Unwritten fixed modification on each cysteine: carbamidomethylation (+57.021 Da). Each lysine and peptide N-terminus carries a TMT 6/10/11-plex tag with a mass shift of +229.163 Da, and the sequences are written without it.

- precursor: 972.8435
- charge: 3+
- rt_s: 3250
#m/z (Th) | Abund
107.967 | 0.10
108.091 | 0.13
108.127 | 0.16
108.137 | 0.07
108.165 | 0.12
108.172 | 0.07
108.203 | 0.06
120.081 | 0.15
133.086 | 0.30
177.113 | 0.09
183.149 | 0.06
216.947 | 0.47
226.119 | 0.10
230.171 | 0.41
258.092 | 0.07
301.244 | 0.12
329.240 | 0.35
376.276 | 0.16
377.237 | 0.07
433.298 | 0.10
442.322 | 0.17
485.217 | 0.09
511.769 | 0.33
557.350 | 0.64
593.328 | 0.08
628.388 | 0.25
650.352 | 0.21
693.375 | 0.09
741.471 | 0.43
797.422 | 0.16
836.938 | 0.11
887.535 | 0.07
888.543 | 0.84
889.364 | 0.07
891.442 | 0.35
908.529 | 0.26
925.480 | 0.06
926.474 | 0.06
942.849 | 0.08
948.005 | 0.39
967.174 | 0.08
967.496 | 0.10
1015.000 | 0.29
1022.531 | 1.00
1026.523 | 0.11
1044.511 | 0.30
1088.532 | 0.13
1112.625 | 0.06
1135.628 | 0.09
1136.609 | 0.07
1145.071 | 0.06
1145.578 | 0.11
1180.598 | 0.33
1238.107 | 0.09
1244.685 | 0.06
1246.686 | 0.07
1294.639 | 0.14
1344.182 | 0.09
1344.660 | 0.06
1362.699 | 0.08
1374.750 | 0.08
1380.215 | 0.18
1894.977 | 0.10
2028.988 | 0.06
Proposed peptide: unassigned

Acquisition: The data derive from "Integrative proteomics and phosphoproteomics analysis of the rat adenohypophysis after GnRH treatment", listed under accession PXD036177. The sample was obtained from Rattus norvegicus. The digest was prepared with trypsin. MS instrument: Q Exactive HF | fragmentation: HCD.